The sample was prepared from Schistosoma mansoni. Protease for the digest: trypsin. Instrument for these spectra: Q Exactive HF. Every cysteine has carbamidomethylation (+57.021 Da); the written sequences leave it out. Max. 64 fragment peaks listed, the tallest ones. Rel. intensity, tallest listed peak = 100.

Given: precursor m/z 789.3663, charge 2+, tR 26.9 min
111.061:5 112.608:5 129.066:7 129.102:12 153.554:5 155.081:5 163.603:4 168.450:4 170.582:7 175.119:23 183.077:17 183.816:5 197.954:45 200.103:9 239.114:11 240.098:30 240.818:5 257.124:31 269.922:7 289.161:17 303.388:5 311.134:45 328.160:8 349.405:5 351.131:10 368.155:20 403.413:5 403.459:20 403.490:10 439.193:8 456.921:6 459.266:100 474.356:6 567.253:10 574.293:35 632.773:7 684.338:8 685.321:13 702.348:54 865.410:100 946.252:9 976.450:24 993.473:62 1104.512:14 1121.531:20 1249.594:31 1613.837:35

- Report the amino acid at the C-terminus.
  R (arginine).

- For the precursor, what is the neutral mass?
  Computed: 1576.718 Da. Method: (m/z − 1.00728) × 2.

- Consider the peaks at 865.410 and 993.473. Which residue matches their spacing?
  gap=128.063; residue=glutamine (Q); residue mass=128.059

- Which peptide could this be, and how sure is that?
  EAQQQQYQDGINR
Confidence: confident, 99%

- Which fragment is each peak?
  175.119 y1 | 289.161 y2 | 459.266 y4 | 574.293 y5 | 702.348 y6 | 865.410 y7 | 993.473 y8 | 1121.531 y9 | 1249.594 y10 | 684.338 y6-H2O | 685.321 y6-NH3 | 976.450 y8-NH3 | 1104.512 y9-NH3 | 183.077 b2-H2O | 311.134 b3-H2O | 439.193 b4-H2O | 567.253 b5-H2O | 200.103 internal AQ | 257.124 internal QQ | 328.160 internal AQQ